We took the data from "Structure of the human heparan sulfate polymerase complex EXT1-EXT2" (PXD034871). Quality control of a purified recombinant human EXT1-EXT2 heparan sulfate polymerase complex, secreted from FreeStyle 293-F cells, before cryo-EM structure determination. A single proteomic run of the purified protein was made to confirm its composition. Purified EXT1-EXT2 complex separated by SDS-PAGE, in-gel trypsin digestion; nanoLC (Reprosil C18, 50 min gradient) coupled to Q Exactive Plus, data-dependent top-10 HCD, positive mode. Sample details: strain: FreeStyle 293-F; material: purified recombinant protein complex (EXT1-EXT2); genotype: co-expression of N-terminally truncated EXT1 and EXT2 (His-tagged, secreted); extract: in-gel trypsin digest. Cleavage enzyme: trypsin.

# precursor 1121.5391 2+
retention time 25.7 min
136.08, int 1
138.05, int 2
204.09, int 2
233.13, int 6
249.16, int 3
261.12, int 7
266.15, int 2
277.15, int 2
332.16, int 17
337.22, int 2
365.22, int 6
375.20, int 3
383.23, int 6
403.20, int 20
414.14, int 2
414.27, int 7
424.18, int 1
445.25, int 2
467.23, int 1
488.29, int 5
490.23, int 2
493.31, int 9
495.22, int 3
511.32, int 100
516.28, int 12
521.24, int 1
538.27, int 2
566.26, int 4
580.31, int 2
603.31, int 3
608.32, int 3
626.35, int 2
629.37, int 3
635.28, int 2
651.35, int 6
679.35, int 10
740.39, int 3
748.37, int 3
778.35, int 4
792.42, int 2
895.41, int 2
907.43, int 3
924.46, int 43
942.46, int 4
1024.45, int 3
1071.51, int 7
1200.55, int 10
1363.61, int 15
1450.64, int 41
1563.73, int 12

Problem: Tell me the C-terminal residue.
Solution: Lysine (K)

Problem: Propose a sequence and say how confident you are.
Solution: IYPYAAISYEEW(+15.99)NDPPAVK (0.90)

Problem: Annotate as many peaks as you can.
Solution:
414.27 → y4
511.32 → y5
626.35 → y6
740.39 → y7
942.46 → y8
1071.51 → y9
1200.55 → y10
1363.61 → y11
1450.64 → y12
1563.73 → y13
277.15 → b2
792.42 → b7
924.46 → y8-H2O
249.16 → a2
233.13 → int(YP-CO)
261.12 → int(YP)
332.16 → int(PYA)
365.22 → int(PPAV)
403.20 → int(PYAA)
424.18 → int(YPY)
495.22 → int(YPYA)
516.28 → int(PYAAI)
603.31 → int(PYAAIS)
136.08 → immonium Y

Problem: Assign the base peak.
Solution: The ion y5 accounts for m/z 511.32: the last 5 residues (PPAVK), charge 1+.

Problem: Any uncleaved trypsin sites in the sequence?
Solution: No missed cleavages.

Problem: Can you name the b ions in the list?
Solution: b2 and b7.

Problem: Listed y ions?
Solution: y4, y5, y6, y7, y8, y9, y10, y11, y12 and y13.